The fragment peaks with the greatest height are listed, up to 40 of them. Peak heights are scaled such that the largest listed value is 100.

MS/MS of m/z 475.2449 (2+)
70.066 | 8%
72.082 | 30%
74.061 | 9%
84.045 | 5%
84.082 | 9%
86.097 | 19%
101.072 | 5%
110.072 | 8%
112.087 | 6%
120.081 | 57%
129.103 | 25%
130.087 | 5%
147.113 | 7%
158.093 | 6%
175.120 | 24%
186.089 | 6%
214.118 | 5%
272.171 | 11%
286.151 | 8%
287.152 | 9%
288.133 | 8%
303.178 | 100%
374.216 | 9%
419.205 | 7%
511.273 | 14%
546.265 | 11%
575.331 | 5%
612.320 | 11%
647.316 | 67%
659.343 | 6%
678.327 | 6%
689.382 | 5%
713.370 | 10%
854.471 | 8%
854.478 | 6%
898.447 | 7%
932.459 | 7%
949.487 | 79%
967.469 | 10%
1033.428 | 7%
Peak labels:
| m/z | ion |
|---|---|
| 84.045 | Q-NH3 immonium |
| 86.097 | L/I immonium |
| 101.072 | Q immonium |
| 112.087 | R-NH3 immonium |
| 120.081 | F immonium |
| 158.093 | y1-NH3 |
| 175.120 | y1 |
| 286.151 | y2-NH3 |
| 287.152 | b2-NH3 |
| 303.178 | y2 |
| 419.205 | b3 |
| 647.316 | b5 |
| 949.487 | prec |
Sequences that fit: {"FRDLDQR": "90%"}
Modified residues: none
Matched intensity: 61%
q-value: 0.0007
Species: Sordaria macrospora
Observed mass: 948.475 Da
Order not fixed by the main ion series: F1-D3, L4-D5

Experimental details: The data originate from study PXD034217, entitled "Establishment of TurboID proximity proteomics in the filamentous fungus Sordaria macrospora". Sample: Sordaria macrospora. Recorded for this sample: material: mycelium; medium: Sordaria Westergaard's medium with 50 nM biotin and 40 mg/L arginine; time: 4 days growth; treatment: biotin boost 10 µM, 30 min; extract: biotin affinity purification (Strep-Tactin). Digested with trypsin. Which instrument? Q Exactive HF. The peak lists were processed by MaxQuant, which moves fragments of known charge to their 1+ m/z.